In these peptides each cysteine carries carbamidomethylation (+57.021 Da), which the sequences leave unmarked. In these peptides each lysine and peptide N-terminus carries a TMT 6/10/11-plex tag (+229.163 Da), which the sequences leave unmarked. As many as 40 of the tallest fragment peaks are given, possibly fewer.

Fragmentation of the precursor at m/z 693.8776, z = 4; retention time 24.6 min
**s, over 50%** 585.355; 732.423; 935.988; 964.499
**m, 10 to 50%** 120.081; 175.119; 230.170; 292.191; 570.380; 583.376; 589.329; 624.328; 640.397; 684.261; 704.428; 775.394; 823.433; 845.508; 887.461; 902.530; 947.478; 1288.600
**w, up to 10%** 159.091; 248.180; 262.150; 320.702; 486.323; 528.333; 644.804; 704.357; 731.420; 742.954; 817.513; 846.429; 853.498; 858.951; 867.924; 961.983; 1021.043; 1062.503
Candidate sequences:
1) AGGLGFIGPGAKPEDTAADLETAR - firm, 99%
Modified residues: only the fixed ones; Elemental formula: C116[13C]8H200N30[15N]2O39; Calculated monoisotopic mass: 2771.4860 Da; Explained intensity: 86%; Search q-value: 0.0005; Protein: Nitronate monooxygenase domain-containing protein (CTHT_0074680, G0SI66); Position in protein: 46-69; Species: Chaetomium thermophilum; Residues whose order the peaks leave open: A1-L4, P13-E14, L20-A23
Assigned peaks: 175.119 y1; 589.329 y5; 704.357 y6; 775.394 y7; 846.429 y8; 947.478 y9; 1062.503 y10; 1288.600 y12; 644.804 y12(2+); 823.433 y13(2+); 858.951 y14(2+); 887.461 y15(2+); 935.988 y16(2+); 624.328 y16(3+); 964.499 y17(2+); 1021.043 y18(2+); 528.333 b4; 585.355 b5; 732.423 b6; 845.508 b7; 902.530 b8; 742.954 b12(2+); 704.428 a6; 817.513 a7; 486.323 int. GAK; 583.376 int. PGAK; 120.081 imm F; 230.170 cleaved tag

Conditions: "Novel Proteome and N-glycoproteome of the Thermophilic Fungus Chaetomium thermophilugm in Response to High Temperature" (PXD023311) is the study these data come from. Species: Thermochaetoides thermophila. Experimental condition: strain: CGMCC 3.17990; material: mycelium; medium: CCM medium; time: 3 days growth; temperature: 30, 50 and 55 °C mixed in one TMT set; fraction: 16. Cleaved with trypsin. MS2 spectra: HCD, acquired on Q Exactive Plus.